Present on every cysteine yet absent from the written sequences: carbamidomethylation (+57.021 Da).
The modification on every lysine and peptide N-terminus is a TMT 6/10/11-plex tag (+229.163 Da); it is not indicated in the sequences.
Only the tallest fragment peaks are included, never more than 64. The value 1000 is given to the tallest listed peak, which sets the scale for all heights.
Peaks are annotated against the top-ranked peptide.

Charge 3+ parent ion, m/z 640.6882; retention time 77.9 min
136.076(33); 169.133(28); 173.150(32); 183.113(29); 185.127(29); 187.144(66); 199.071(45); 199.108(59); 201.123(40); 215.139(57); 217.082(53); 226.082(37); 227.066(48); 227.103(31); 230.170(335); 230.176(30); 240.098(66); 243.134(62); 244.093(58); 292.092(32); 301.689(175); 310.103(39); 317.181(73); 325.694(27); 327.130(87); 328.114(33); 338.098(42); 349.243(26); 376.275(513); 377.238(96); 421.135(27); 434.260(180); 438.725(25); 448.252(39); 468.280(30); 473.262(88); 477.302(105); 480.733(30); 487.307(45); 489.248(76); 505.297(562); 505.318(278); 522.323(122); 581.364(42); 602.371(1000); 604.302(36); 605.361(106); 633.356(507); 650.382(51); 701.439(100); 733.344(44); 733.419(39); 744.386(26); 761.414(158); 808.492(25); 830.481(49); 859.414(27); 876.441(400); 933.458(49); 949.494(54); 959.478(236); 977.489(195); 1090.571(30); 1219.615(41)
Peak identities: 187.144 = internal-TI-CO | 199.071 = internal-DT-H2O | 199.108 = internal-PE-CO | 215.139 = internal-TI | 217.082 = internal-DT | 227.103 = internal-PE | 230.170 = tag ion | 243.134 = internal-IE | 244.093 = internal-QD | 301.689 = y3++ | 349.243 = a1 | 376.275 = y1 | 377.238 = b1 | 434.260 = b2 | 477.302 = a3 | 487.307 = y2-H2O | 505.297 = b3 | 505.318 = y2 | 602.371 = y3 | 605.361 = a4 | 633.356 = b4 | 701.439 = y4 | 733.419 = a5 | 744.386 = b5-NH3 | 761.414 = b5 | 830.481 = y5 | 859.414 = b6-NH3 | 876.441 = b6 | 949.494 = a7 | 959.478 = b7-H2O | 977.489 = b7 | 1090.571 = b8 | 1219.615 = b9
Peptide call: FGAQQDTIEVPEK (confidence 99%)
Theoretical neutral mass: 1919.0406 Da; Precursor error: +1.1 ppm; Intensity explained: 80%; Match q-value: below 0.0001; Organism: Homo sapiens; Residues the ladder does not order: none

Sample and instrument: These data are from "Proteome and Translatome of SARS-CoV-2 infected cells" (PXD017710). In terms of species, the sample is from Homo sapiens. Recorded for this sample: run type: fraction series; material: cells; fraction: 3. For digestion, trypsin was used. Recorded with HCD fragmentation (instrument: Q Exactive HF).